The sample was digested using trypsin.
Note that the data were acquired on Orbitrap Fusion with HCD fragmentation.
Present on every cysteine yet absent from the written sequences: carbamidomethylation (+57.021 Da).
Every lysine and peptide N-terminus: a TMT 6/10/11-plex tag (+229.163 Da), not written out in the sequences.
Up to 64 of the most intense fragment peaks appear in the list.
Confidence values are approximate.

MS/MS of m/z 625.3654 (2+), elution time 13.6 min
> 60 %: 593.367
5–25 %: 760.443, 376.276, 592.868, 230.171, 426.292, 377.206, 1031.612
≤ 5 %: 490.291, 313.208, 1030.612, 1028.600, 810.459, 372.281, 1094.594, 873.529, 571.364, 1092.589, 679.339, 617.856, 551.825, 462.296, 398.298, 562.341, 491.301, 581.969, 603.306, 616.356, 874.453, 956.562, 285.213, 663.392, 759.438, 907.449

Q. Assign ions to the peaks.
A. 376.276 is y1 +K | 491.301 is y2 +D | 562.341 is y3 +A | 663.392 is y4 +T | 760.443 is y5 +P | 873.529 is y6 +I | 377.206 is b1 +M(ox) | 490.291 is b2 +I | 759.438 is b5 +PTA | 874.453 is b6 +D | 426.292 is b2-CH4SO | 810.459 is b6-CH4SO | 462.296 is a2 | 593.367 is parent-CH4SO 2+ | 616.356 is parent-H2O 2+ | 230.171 is tag ion

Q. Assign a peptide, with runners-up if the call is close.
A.
1. M(ox)IPTADK, 99%

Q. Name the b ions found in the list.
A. b1, b2, b5 and b6.